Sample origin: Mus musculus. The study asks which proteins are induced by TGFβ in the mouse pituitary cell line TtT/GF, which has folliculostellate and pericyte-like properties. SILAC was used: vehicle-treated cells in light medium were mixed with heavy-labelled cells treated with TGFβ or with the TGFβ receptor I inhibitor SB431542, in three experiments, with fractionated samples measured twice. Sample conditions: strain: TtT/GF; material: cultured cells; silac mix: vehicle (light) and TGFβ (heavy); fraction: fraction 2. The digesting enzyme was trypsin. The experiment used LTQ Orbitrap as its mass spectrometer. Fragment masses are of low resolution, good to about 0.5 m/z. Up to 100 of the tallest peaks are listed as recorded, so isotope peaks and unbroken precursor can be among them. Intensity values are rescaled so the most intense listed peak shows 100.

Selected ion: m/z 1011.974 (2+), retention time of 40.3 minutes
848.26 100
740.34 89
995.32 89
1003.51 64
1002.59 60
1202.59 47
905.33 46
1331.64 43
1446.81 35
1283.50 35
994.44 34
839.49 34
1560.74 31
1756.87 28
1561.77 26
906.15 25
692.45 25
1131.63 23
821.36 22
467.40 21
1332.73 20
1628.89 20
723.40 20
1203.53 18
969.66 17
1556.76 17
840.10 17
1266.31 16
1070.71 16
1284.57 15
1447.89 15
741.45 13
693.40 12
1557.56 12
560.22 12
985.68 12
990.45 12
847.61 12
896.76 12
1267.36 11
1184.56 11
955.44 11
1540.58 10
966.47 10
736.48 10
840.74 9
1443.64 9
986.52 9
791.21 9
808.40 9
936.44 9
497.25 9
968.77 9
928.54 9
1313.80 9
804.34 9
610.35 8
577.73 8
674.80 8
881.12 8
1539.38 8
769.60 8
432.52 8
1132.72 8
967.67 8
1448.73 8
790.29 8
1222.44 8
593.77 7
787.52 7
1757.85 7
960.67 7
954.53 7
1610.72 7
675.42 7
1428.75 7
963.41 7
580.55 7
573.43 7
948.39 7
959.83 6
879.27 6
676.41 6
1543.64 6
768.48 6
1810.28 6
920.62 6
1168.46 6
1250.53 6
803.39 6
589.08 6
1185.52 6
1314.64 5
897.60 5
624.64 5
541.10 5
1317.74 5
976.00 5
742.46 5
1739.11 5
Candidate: NVDK[+6.0201]NDEAEYVC[+57.0215]IAENK[+6.0201]
Match probability: 0.99
Modified residues: a heavy SILAC label on K4, carbamidomethylation on C12 and a heavy SILAC label on K17
Theoretical neutral mass: 2021.9403 Da
Matched intensity: 54%
Precursor neutral mass: 2021.933 Da
Order not shown by the fragments: N1-V2, A14-E15, N16-K17
Identified fragments:
y14 2+: 848.26
y6: 740.34
y8: 1002.59
y10: 1202.59
y15 2+: 905.33
y11: 1331.64
y12: 1446.81
b11: 1283.50
y7: 839.49
y13: 1560.74
b15: 1756.87
y13 M+1: 1561.77
b6: 692.45
y9: 1131.63
b7: 821.36
y4: 467.40
y11 M+1: 1332.73
y6-NH3: 723.40
y10 M+1: 1203.53
b13: 1556.76
b11 M+1: 1284.57
y12 M+1: 1447.89
y6 M+1: 741.45
b6 M+1: 693.40
b10: 1184.56
b12: 1443.64
b7-NH3: 804.34
y9 M+1: 1132.72
b15 M+1: 1757.85
b14-NH3: 1610.72
b6-NH3: 675.42
y12-H2O: 1428.75
y5: 580.55
y13-NH3: 1543.64
b7-H2O: 803.39